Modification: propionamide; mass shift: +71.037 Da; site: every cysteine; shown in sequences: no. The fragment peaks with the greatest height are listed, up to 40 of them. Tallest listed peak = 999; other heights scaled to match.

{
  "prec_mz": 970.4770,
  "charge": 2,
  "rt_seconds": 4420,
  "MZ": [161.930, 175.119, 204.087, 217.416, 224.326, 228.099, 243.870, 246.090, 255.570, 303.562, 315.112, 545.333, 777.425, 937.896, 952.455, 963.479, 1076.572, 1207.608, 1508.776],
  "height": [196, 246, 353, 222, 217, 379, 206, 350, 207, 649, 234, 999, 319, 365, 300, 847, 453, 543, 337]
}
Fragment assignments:
y_5	545.333
y_7 +TM	777.425
y_9 +GE	963.479
y_10 +L	1076.572
y_11 +M	1207.608
y_14 +TSL	1508.776
b_2 +AC	246.090
b_3-18	315.112
Best candidate: ACSVTSLMLGETMPSITK [fairly confident, 90%]
Calculated mass: 1938.9465 Da; Backbone bonds with an ion: 7 of 17; Protein's organism: Bos taurus; Order taken from the database: A1-C2, S3-V4, T5-L7, G10-E11, T12-M13, P14-K18

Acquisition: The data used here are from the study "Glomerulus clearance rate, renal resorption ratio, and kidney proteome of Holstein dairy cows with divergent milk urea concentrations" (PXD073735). The analysed material came from Bos taurus. Sample details: strain: German Holstein; material: kidney cortex and medulla; medium: total mixed ration, 15% crude protein. Digested with trypsin. Measured on Q Exactive HF.